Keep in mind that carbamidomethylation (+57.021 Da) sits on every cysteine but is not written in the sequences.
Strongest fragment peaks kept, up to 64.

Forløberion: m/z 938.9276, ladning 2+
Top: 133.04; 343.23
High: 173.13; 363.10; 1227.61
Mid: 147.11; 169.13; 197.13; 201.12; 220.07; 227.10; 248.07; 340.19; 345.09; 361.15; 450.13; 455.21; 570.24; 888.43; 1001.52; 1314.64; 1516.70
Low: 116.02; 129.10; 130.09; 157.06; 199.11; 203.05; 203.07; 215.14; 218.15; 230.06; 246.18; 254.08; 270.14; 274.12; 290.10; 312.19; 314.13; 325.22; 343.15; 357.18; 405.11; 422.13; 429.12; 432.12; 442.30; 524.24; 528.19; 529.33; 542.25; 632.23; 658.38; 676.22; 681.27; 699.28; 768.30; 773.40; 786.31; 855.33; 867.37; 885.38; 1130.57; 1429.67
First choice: SICSDSPEIDDESVPVK
How sure: 0.99
Mods: only the fixed ones
Elemental formula: C77H125N19O33S
Precursor error: -0.1 ppm
Bond coverage: 15 of 16
Assignments:
| m/z | ion |
|---|---|
| 129.10 | y1-H2O |
| 130.09 | y1-NH3 |
| 133.04 | imm. C(cam) |
| 147.11 | y1 |
| 169.13 | int VP-CO |
| 173.13 | a2 |
| 197.13 | int VP |
| 199.11 | int PE-CO |
| 201.12 | b2 |
| 203.07 | int SD |
| 220.07 | int CS-CO |
| 227.10 | int PE |
| 230.06 | int CS-H2O |
| 246.18 | y2 |
| 248.07 | int CS |
| 274.12 | int IC |
| 290.10 | int SDS |
| 314.13 | int SPE |
| 325.22 | y3-H2O |
| 340.19 | int PEI |
| 343.15 | b3-H2O |
| 343.23 | y3 |
| 345.09 | int CSD-H2O |
| 361.15 | b3 |
| 363.10 | int CSD |
| 442.30 | y4 |
| 450.13 | int CSDS |
| 455.21 | int PEID |
| 529.33 | y5 |
| 570.24 | int PEIDD |
| 632.23 | b6-H2O |
| 658.38 | y6 |
| 699.28 | int PEIDDE |
| 773.40 | y7 |
| 888.43 | y8 |
| 1001.52 | y9 |
| 1130.57 | y10 |
| 1227.61 | y11 |
| 1314.64 | y12 |
| 1429.67 | y13 |
| 1516.70 | y14 |

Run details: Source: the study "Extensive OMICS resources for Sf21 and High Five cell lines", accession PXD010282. Organisms in this study: Spodoptera frugiperda and Trichoplusia ni. The sample: strain: Sf21; material: cells; extract: tryptic peptides, high pH reversed-phase prefractionated; method: MaxQuant Andromeda peak list, HCD FTMS. The digest was prepared with trypsin. The software merged each recognised isotope cluster into one peak at charge 1.